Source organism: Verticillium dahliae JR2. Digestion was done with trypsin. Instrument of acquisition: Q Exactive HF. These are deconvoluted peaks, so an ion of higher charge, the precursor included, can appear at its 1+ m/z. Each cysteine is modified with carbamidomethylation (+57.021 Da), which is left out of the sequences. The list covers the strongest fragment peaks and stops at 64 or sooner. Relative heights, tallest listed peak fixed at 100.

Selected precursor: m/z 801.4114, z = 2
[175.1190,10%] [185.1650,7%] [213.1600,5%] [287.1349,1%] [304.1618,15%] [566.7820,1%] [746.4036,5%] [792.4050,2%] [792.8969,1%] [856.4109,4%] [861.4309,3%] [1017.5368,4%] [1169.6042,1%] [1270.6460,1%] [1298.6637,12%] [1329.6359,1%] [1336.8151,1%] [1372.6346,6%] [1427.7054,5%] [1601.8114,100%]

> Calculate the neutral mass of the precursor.
By the relation M = (m/z − 1.00728) × 2, M is 1600.808 Da.

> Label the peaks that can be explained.
- 175.12: y1
- 185.17: a2
- 213.16: b2
- 287.13: y2-NH3
- 304.16: y2
- 566.78: y9++
- 746.40: y6
- 792.41: precursor-H2O++
- 792.90: precursor-NH3++
- 856.41: b8
- 861.43: y7
- 1017.54: y8
- 1169.60: b11
- 1298.66: b12
- 1372.63: y12-NH3
- 1427.71: b13
- 1601.81: precursor

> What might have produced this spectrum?
#1 IVAGEDRDLTVEER - 99%